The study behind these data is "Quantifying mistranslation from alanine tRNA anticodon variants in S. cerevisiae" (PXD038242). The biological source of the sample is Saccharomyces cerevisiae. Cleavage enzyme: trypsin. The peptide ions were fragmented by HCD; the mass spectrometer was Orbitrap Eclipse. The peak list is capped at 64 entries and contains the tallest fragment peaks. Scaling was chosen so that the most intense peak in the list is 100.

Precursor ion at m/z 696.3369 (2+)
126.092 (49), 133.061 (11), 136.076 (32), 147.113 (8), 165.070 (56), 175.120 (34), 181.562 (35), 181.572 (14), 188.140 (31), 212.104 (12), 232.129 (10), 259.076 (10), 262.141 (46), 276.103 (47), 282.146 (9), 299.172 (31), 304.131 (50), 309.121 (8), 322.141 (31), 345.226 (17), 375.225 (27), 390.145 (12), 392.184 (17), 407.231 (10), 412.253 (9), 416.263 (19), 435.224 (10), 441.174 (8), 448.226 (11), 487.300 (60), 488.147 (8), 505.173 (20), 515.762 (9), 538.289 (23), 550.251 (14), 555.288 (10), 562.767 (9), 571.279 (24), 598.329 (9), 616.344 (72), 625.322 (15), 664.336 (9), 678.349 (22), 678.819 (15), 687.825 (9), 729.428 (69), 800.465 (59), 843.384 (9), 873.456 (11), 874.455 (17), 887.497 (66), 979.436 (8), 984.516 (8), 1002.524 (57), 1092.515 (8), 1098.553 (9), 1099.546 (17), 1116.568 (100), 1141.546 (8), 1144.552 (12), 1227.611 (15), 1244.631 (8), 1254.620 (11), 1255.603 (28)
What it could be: {"M[+15.9949]QNDSALEAAK[+42.0106]R": 0.99}
Modifications: oxidation on M1 and acetylation on K11; Chemical formula: C55H94N18O22S; Calculated mass: 1390.6511 Da; Precursor mass error: +5.9 ppm; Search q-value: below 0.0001; From protein: Mitochondrial dicarboxylate transporter (DIC1, Q06143); Residues: 133-144; Organism: Saccharomyces cerevisiae; Neutral mass: 1390.659 Da; Residues whose order the peaks leave open: none
Annotation:
y1: 175.120
y2: 345.226
y3: 416.263
y4: 487.300
y5: 616.344
y6: 729.428
y7: 800.465
y8: 887.497
y9: 1002.524
y10: 1116.568
y11: 1244.631
b2: 276.103
b3: 390.145
b4: 505.173
y5-H2O: 598.329
y9-H2O: 984.516
y10-H2O: 1098.553
y10-NH3: 1099.546
y11-NH3: 1227.611
b2-CH4SO: 212.104
b2-NH3: 259.076
b4-CH4SO: 441.174
b4-NH3: 488.147
prec-CH4SO^2+: 664.336
prec-NH3^2+: 687.825
Imm-K(ac)-NH3: 126.092